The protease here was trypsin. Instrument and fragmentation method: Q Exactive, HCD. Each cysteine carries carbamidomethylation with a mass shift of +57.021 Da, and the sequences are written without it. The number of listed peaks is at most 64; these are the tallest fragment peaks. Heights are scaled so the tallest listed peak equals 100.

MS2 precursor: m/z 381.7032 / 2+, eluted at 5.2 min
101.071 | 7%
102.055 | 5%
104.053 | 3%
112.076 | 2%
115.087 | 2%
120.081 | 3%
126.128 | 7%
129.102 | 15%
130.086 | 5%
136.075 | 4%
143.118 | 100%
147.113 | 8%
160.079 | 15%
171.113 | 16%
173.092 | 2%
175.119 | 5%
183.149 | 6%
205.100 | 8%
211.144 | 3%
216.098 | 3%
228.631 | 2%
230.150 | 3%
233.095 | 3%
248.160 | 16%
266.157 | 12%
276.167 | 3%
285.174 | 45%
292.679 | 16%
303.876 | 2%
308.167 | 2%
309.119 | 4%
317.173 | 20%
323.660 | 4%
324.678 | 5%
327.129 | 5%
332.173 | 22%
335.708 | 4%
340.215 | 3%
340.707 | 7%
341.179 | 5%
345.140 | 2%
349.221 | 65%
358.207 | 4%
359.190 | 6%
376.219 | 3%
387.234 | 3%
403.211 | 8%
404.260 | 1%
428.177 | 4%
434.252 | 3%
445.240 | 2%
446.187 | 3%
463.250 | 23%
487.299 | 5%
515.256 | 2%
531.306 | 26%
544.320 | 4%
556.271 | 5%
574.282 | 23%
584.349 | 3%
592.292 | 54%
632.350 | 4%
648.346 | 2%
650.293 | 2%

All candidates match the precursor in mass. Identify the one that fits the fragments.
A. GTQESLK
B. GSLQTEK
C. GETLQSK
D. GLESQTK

Option D. Count of matched b and y ions: 1 for A, 1 for B, 1 for C and 6 for D.

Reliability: 0.99
Ion assignments: 101.071 is immonium Q; 102.055 is immonium E; 129.102 is y1-18; 130.086 is y1-17; 143.118 is a2; 147.113 is y1; 171.113 is b2; 216.098 is internal SQ; 230.150 is y2-18; 248.160 is y2; 327.129 is internal ESQ-18; 345.140 is internal ESQ; 358.207 is y3-18; 359.190 is y3-17; 376.219 is y3; 445.240 is y4-18; 446.187 is internal ESQT; 463.250 is y4; 574.282 is y5-18; 592.292 is y5